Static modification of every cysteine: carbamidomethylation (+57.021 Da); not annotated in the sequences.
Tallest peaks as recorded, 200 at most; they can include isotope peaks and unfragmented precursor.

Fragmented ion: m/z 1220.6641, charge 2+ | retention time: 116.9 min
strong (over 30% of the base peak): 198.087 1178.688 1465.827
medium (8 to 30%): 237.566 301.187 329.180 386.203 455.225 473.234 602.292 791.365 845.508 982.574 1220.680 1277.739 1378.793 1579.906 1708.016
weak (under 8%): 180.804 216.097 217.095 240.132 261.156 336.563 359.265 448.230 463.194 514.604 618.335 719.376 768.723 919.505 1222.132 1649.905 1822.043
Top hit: [Carbamyl]-TAIGSFNGALSTVPVHNLGTTVIK
Confidence: 0.90
PTMs: carbamylation on the N-terminus
Precursor mass error: +0.6 ppm
Share of listed intensity explained: 73%
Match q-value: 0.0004
Measured neutral mass: 2439.314 Da
Order not fixed by the main ion series: T1-A2, F6-G8, A9-L10, P14-V15, N17-T21, V22-K24
Assigned peaks: 359.265 -> y3, 845.508 -> y8, 982.574 -> y9, 1178.688 -> y11, 1277.739 -> y12, 1378.793 -> y13, 1465.827 -> y14, 216.097 -> b2, 329.180 -> b3, 386.203 -> b4, 473.234 -> b5, 791.365 -> b8, 198.087 -> b2-H2O, 455.225 -> b5-H2O, 602.292 -> b6-H2O, 301.187 -> a3, 448.230 -> int(PVHN), 618.335 -> int(PVHNLG)

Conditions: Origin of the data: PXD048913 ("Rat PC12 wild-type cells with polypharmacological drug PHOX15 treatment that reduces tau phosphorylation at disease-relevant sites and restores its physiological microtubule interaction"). Material from Rattus norvegicus was analysed. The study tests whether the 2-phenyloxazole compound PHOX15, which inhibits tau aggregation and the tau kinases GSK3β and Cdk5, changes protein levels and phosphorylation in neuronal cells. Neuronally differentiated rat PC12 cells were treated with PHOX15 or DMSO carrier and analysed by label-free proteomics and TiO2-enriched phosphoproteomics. The digesting enzyme was trypsin. For these measurements the instrument was Q Exactive.